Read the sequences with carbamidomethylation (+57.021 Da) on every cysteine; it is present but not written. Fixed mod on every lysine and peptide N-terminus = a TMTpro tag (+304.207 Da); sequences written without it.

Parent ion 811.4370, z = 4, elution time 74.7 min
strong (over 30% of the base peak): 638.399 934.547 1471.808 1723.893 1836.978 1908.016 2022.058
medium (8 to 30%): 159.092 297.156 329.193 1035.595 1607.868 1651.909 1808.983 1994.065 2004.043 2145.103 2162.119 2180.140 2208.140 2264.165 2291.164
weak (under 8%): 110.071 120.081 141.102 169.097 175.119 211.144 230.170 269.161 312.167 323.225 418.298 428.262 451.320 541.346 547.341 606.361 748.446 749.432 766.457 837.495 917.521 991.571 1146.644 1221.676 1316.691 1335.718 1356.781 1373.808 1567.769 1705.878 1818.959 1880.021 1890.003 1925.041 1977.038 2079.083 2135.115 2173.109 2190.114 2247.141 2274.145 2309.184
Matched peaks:
- 175.12: y1 +R
- 329.19: y3 +PG
- 428.26: y4 +V
- 541.35: y5 +L
- 638.40: y6 +P
- 766.46: y7 +Q
- 837.50: y8 +A
- 934.55: y9 +P
- 1035.60: y10 +T
- 1221.68: y11 +W
- 1335.72: y12 +N
- 418.30: b1 +L
- 547.34: b2 +E
- 1146.64: b7
- 1356.78: b9 +PI
- 1471.81: b10 +D
- 1723.89: b12 +HD
- 1836.98: b13 +L
- 1908.02: b14 +A
- 2022.06: b15 +N
- 2208.14: b16 +W
- 2309.18: b17 +T
- 312.17: y3-NH3
- 749.43: y7-NH3
- 917.52: y9-NH3
- 2079.08: y19-H2O
- 1705.88: b12-H2O
- 1818.96: b13-H2O
- 1890.00: b14-H2O
- 2004.04: b15-H2O
- 2190.11: b16-H2O
- 2291.16: b17-H2O
- 1808.98: a13
- 1880.02: a14
- 1994.07: a15
- 2180.14: a16
- 141.10: PA-CO internal
- 169.10: PA internal
- 211.14: PI internal
- 297.16: PAQ internal
- 606.36: PAQPLV internal
- 110.07: immonium H
- 159.09: immonium W
ID: LEQEVSRPIDHDLANWTPAQPLVPGR
Estimated probability: 99%
Chemical formula: C138[13C]7H229N39[15N]2O43
Precursor error: +0.6 ppm
Share of listed intensity explained: 83%
Bonds covered: 18 of 25
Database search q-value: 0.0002
From protein: Breast cancer anti-estrogen resistance protein 1 (Bcar1, Q63767)
Residues: 805-830
Protein's organism: Rattus norvegicus

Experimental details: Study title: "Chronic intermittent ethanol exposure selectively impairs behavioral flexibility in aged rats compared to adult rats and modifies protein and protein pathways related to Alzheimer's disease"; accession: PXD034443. Source species: Rattus norvegicus. Experimental condition: material: hippocampus; time: young adult (8 weeks old at start); tmt mix: ethanol gavage and water gavage rats; fraction: 22. Digestion was done with trypsin. Tandem mass spectra were obtained on Q Exactive HF.